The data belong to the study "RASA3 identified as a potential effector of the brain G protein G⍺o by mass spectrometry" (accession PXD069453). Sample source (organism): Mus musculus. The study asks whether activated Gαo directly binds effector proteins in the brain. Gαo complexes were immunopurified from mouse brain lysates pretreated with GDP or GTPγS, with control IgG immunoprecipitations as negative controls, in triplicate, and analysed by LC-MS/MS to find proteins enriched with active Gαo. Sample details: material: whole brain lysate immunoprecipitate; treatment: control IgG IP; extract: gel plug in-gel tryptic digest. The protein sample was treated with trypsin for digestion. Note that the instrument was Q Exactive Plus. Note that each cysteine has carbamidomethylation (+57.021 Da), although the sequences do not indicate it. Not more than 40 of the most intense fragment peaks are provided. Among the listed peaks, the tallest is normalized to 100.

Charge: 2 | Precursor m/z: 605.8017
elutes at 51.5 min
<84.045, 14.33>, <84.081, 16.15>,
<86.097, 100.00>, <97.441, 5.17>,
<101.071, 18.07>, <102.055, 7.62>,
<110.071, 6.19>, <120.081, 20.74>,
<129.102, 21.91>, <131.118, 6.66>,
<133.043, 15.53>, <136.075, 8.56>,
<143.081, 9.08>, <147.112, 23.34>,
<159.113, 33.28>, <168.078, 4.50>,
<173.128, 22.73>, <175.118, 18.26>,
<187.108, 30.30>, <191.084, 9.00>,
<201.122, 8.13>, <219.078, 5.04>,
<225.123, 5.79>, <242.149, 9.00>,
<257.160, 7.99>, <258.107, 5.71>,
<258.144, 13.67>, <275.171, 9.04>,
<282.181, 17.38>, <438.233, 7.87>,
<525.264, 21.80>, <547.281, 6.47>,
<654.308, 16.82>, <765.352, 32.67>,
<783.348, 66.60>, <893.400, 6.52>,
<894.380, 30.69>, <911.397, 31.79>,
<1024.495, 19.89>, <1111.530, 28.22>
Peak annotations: 147.112 (y_1), 275.171 (y_2), 438.233 (y_3), 525.264 (y_4), 654.308 (y_5), 783.348 (y_6), 911.397 (y_7), 1024.495 (y_8), 1111.530 (y_9), 187.108 (b_2), 129.102 (y_1-H2O), 257.160 (y_2-H2O), 258.144 (y_2-NH3), 765.352 (y_6-H2O), 893.400 (y_7-H2O), 894.380 (y_7-NH3), 282.181 (b_3-H2O), 159.113 (a_2), 173.128 (internal SL-CO), 201.122 (internal SL), 242.149 (internal LQ), 258.107 (internal QE), 84.045 (imm E-H2O), 84.081 (imm K-NH3), 86.097 (imm L/I), 101.071 (imm Q), 102.055 (imm E), 136.075 (imm Y)
Candidate: VSLQEESYQK
Chance of being right: 99%
Elemental formula: C52H83N13O20 | Theoretical neutral mass: 1209.5877 Da | Error: +0.9 ppm | Explained intensity: 85% | Cleavages seen: 9 of 9 | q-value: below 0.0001 | Protein's organism: Mus musculus | Precursor neutral mass: 1209.589 Da | Order not fixed by the main ion series: none